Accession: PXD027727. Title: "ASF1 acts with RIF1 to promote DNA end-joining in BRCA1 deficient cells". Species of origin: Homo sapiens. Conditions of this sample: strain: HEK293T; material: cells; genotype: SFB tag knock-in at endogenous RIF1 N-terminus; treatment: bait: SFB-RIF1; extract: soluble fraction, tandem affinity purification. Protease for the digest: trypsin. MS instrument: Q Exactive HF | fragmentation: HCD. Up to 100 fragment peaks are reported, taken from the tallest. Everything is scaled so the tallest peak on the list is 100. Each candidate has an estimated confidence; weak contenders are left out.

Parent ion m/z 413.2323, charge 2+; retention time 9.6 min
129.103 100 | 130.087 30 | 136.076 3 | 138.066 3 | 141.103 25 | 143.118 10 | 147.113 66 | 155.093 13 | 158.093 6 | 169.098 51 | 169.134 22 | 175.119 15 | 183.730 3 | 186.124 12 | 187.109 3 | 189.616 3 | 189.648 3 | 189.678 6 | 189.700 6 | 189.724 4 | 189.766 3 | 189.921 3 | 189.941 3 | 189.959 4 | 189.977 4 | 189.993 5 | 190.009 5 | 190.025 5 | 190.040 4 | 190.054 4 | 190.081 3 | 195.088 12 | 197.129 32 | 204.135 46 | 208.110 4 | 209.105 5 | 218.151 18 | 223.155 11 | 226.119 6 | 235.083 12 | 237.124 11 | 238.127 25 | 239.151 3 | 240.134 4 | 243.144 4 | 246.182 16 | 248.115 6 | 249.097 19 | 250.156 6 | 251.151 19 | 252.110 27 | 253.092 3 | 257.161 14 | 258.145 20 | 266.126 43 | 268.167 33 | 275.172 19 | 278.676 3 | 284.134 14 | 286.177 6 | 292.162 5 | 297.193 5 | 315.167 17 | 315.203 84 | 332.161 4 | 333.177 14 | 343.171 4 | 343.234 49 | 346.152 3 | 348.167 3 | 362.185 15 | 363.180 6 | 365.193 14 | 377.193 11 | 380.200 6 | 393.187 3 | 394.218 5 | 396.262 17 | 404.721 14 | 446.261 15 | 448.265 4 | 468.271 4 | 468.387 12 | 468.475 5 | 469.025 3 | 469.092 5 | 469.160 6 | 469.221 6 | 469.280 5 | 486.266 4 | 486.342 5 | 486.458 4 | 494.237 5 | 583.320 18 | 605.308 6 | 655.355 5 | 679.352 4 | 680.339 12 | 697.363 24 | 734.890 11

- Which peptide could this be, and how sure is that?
  1. KNHLEGK [99%]

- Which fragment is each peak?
  - y1-18, 129.103
- y1, 147.113
- y2, 204.135
- y1-17, 130.087
- y6, 697.363
- y5, 583.320
- y3-18, 315.167
- y4, 446.261
- p-17^2, 404.721
- y3, 333.177
- int(NHL), 365.193
- y6-17, 680.339
- y2-18, 186.124
- b3-17, 363.180
- b3, 380.200
- b5-17, 605.308
- b2-17, 226.119
- int(NHLE), 494.237
- y5^2, 292.162
- b6, 679.352
- b2, 243.144
- y2-17, 187.109

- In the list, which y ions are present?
  y1, y2, y3, y4, y5 and y6.

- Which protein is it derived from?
  Bifunctional phosphoribosylaminoimidazole carboxylase/phosphoribosylaminoimidazole succinocarboxamide synthetase (PAICS, P22234), residues 47 to 53.